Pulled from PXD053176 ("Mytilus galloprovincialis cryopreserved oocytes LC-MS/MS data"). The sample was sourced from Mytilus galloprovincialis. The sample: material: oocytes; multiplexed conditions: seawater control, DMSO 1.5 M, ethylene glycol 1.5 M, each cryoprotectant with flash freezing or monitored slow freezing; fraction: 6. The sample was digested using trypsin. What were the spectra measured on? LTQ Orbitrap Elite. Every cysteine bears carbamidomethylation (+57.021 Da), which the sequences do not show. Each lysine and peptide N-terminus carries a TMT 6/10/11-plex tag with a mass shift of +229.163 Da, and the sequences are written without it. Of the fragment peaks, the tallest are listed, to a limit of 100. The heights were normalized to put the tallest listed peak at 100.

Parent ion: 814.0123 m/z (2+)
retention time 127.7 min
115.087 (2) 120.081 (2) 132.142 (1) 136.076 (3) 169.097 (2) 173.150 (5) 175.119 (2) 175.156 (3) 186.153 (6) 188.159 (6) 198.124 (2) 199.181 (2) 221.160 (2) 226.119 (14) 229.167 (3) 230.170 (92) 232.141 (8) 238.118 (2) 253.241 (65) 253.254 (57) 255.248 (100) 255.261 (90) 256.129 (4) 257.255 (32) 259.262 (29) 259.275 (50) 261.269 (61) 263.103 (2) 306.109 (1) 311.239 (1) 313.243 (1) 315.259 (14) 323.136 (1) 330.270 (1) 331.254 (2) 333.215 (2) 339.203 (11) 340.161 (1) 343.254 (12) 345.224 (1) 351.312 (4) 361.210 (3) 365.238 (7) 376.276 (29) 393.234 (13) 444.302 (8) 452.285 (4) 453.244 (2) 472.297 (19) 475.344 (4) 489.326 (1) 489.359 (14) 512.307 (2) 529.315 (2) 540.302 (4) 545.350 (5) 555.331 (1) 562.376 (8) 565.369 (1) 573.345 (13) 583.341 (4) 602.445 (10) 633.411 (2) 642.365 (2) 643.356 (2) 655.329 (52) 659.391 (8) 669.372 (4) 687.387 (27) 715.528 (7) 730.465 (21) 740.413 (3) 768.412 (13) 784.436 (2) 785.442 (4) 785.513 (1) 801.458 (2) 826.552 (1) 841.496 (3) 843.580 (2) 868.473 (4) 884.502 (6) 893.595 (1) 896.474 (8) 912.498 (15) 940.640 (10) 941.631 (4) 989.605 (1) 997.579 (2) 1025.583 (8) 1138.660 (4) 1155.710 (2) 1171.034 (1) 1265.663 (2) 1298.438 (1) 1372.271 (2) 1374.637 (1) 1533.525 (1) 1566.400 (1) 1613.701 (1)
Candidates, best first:
- LETNPQLIIK 0.99
PTMs: only the fixed ones
Formula: C69[13C]8H133N15[15N]2O20
Calculated monoisotopic mass: 1626.0122 Da
Precursor error: -1.3 ppm
Intensity explained: 29%
Bond coverage: 9 of 9
Order taken from the database: none
Marked peaks: whole tag (230.170); a1 (315.259); b1 (343.254); y1 (376.276); a2 (444.302); b2 (472.297); y2 (489.359); a3 (545.350); b3-H2O (555.331); b3 (573.345); y3 (602.445); a4 (659.391); b4-H2O (669.372); b4 (687.387); y4 (715.528); b5 (784.436); y5-NH3 (826.552); y5 (843.580); a6 (884.502); b6 (912.498); y6 (940.640); b7 (1025.583); b8 (1138.660)
Likely also present: YFDIQPASVK/2 at m/z 813.47, with y2 (475.344); b2 (540.302); y3 (562.376); y4 (633.411); b3 (655.329); y5 (730.465); b4 (768.412); b5 (896.474)